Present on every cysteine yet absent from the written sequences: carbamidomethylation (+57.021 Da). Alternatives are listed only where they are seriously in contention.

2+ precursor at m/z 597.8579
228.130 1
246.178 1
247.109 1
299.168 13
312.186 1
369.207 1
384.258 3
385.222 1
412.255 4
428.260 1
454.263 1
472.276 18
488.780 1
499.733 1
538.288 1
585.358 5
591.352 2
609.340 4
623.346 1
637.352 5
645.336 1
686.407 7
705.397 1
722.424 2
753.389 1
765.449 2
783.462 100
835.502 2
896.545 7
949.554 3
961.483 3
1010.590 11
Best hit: ALNLPTLPEVK (99%)
Formula: C55H95N13O16; Protein: Apolipoprotein B-100 (APOB, P04114); Protein positions: 3780-3790; Specificity: one end was not made by the enzyme; Stretches of unproven order: A1-L2, P8-E9, V10-K11
Matched peaks: y(2) = 246.178; b(3) = 299.168; a(4) = 384.258; b(4) = 412.255; y(4)-H2O = 454.263; y(4) = 472.276; internal PTLPE = 538.288; y(5) = 585.358; internal PTLPEV = 637.352; y(6) = 686.407; y(7)-H2O = 765.449; y(7) = 783.462; y(8) = 896.545; y(9) = 1010.590

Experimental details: The sample is from Homo sapiens. The protease here was trypsin. Instrument of acquisition: timsTOF Pro. Fragment peaks have been charge-reduced to 1+ wherever their charge could be determined.